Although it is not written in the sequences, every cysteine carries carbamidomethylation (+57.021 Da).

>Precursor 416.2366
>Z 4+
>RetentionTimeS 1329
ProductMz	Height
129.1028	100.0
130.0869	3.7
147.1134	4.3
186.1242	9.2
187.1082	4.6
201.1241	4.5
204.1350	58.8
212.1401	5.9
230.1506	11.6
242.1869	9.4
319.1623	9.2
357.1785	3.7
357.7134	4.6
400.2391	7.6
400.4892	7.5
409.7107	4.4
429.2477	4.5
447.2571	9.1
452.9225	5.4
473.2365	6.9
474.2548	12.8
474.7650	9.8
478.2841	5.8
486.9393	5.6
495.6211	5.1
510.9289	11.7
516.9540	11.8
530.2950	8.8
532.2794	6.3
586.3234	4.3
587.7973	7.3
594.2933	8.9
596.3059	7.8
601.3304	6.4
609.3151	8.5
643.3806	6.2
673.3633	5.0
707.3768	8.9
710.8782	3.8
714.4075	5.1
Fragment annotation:
147.1134,y1 +K
204.1350,y2 +G
319.1623,y3 +D
447.2571,y4 +K
594.2933,y5 +M(ox)
707.3768,y6 +I
474.7650,y8++ +IQ
532.2794,y9++ +D
596.3059,y10++ +Q
710.8782,y12++ +TK
474.2548,y12+++
516.9540,y13+++ +K
242.1869,b2 +IK
357.7134,b6++
478.2841,b8++ +IQ
486.9393,b12+++
129.1028,y1-H2O
130.0869,y1-NH3
186.1242,y2-H2O
187.1082,y2-NH3
429.2477,y4-H2O
530.2950,y5-CH4SO
643.3806,y6-CH4SO
409.7107,y7-NH3++
587.7973,y10-NH3++
400.2391,precursor-CH4SO++++
212.1401,internal KT-H2O
230.1506,internal KT
357.1785,internal QDI
473.2365,internal TKQD
400.4892,precursor-CH4SO++++ isotope
Proposed sequence: IKTKQDIQIM(ox)KDGK
Certainty: very high, 99%
Elemental formula: C71H128N20O23S | Monoisotopic mass: 1660.9182 Da | Matched intensity: 87% | Backbone bonds with an ion: 11 of 13 | Protein match: Serine protease inhibitor Kazal-type 4 (SPINK4, O60575) | Precursor neutral mass: 1660.917 Da | Order taken from the database: T3-K4, I7-Q8

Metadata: The specimen is from Homo sapiens. Digestion enzyme: trypsin. Precursor fragmentation: HCD.